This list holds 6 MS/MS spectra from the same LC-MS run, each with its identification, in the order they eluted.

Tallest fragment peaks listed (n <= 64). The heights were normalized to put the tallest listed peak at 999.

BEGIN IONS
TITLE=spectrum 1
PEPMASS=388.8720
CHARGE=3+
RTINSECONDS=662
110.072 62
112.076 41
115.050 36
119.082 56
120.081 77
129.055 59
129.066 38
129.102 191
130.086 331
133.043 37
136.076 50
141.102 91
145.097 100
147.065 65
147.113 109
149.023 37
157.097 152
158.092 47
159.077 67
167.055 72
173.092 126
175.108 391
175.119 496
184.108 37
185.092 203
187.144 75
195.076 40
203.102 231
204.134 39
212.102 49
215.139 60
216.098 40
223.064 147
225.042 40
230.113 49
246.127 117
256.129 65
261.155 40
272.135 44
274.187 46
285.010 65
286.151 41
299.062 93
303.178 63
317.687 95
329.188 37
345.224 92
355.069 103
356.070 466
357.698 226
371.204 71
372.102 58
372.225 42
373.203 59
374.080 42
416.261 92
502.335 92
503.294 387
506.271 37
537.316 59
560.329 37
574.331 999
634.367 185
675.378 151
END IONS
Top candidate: TQTAEPAYRK
Certainty: 90%
Lower-ranked matches: nothing close
Fragment ions:
130.09: y1-NH3
129.10: y1-H2O
634.37: y5
147.11: y1
317.69: y5++
537.32: y4
373.20: y6-H2O++
136.08: imm(Y)
230.11: b2
212.10: b2-H2O

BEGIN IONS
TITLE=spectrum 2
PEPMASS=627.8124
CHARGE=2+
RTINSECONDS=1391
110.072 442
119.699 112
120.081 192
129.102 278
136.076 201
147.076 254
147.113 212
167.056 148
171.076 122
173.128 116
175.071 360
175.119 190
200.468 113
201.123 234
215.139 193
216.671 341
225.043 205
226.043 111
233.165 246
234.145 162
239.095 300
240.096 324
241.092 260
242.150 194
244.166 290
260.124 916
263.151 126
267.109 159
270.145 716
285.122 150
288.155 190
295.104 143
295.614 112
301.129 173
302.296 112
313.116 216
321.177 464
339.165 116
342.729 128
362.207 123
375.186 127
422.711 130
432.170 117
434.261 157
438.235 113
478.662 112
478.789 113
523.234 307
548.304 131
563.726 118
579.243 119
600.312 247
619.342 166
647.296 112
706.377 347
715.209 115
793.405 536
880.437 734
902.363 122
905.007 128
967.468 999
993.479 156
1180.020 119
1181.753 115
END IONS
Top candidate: SSLSSSSANISSK
Certainty: 99%
Lower-ranked matches: nothing close
Fragment ions:
967.47: y10
880.44: y9
270.15: b3-H2O
793.41: y8
321.18: y3
175.07: b2
706.38: y7
129.10: y1-H2O
147.08: a2
147.11: y1
288.16: b3
619.34: y6
234.15: y2
434.26: y4
548.30: y5
375.19: b4

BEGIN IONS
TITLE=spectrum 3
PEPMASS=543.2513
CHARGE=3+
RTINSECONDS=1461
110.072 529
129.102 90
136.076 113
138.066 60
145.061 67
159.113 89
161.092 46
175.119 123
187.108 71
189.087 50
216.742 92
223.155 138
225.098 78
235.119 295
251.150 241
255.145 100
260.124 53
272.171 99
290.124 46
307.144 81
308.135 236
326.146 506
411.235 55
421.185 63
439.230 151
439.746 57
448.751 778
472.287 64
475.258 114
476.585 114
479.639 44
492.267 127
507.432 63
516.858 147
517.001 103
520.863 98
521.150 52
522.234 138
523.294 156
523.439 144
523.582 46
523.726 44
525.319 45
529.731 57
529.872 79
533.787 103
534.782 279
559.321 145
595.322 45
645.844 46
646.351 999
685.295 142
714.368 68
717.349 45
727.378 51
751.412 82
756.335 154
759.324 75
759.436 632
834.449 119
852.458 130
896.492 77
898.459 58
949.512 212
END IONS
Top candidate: SGDQK[GG]EIAYTNC[Carbamidomethyl]K
Certainty: 90%
Lower-ranked matches: nothing close
Fragment ions:
756.34: y6
685.30: y5
522.23: y4
136.08: imm(Y)
129.10: y1-H2O
307.14: y2
759.32: b6
145.06: b2
421.19: y3

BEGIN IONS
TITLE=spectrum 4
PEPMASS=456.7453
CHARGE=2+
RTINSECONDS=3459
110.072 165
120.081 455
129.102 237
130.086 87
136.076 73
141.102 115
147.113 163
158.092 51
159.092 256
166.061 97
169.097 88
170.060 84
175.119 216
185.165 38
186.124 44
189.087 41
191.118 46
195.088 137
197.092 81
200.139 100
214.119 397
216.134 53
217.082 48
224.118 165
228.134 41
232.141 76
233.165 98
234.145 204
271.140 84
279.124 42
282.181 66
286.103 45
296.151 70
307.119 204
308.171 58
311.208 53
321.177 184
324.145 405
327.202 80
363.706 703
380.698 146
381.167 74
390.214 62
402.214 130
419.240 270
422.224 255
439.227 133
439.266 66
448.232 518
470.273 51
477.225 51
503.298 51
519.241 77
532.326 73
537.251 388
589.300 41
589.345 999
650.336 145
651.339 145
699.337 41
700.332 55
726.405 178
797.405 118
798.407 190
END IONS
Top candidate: WHGIPFR
Certainty: 99%
Lower-ranked matches: nothing close
Fragment ions:
589.35: y5
363.71: y6++
448.23: parent-NH3++
120.08: imm(F)
324.15: b2
419.24: y3
159.09: imm(W)
175.12: y1
726.41: y6
110.07: imm(H)
195.09: internal-HG
402.21: y3-NH3
381.17: b3
532.33: y4
308.17: internal-HGI
158.09: y1-NH3

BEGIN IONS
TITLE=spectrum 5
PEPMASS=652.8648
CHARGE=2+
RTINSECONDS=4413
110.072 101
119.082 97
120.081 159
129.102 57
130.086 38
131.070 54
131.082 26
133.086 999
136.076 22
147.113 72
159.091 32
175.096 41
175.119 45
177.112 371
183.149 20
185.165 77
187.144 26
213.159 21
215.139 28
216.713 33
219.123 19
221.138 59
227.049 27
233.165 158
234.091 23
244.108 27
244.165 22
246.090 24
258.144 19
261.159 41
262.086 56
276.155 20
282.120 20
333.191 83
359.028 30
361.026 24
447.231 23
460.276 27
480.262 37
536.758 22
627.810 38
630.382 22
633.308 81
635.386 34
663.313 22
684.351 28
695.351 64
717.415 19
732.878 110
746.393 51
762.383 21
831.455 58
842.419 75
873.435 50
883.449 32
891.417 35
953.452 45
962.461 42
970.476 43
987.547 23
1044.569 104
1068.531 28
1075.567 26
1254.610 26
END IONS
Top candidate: LFGGVNSGIAIEK
Certainty: 99%
Lower-ranked matches: nothing close
Fragment ions:
120.08: imm(F)
233.17: a2
1044.57: y11
147.11: y1
831.46: y8
129.10: y1-H2O
261.16: b2
130.09: y1-NH3
460.28: y4
987.55: y10
630.38: y6
276.16: y2
258.14: y2-H2O
717.42: y7
Probably mixed in: LVGSHPLWGQHLWNSAR, charge 3, m/z 653.34; its peaks: y1 175.12, b2 213.16, y4 447.23, y5 633.31, y6 746.39, y7 883.45, y9 1068.53, b10 1075.57, y10 1254.61

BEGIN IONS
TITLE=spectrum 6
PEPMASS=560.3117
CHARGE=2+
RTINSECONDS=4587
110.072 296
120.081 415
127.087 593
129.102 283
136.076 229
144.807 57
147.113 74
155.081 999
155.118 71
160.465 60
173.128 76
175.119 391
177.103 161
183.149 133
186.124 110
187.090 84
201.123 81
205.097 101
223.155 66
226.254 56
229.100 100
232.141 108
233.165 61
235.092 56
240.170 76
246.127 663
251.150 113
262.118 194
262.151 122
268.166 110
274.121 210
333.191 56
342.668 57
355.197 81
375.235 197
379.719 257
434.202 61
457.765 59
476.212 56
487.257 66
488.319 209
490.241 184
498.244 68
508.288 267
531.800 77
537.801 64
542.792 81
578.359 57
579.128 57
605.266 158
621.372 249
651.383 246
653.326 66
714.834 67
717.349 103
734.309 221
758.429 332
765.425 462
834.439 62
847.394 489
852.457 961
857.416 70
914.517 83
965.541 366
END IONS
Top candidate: GPLSNYILSR
Certainty: 99%
Lower-ranked matches: nothing close
Fragment ions:
155.08: b2
852.46: y7
127.09: a2
765.43: y6
175.12: y1
965.54: y8
651.38: y5
136.08: imm(Y)
488.32: y4
375.24: y3
262.15: y2
268.17: b3
201.12: internal-LS
355.20: b4
531.80: y9++
173.13: internal-LS-CO
240.17: a3
834.44: y7-H2O

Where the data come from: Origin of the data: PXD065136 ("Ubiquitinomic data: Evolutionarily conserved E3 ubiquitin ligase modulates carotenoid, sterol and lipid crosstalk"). The biological source of the sample is Phaffia rhodozyma. The sample: strain: CBS 6938; genotype: wild type; material: cells; time: 12 h culture; extract: K-ε-GG ubiquitin remnant peptide enrichment. Digestion: trypsin. Peptides were fragmented with HCD and the spectra were recorded on Q Exactive HF-X.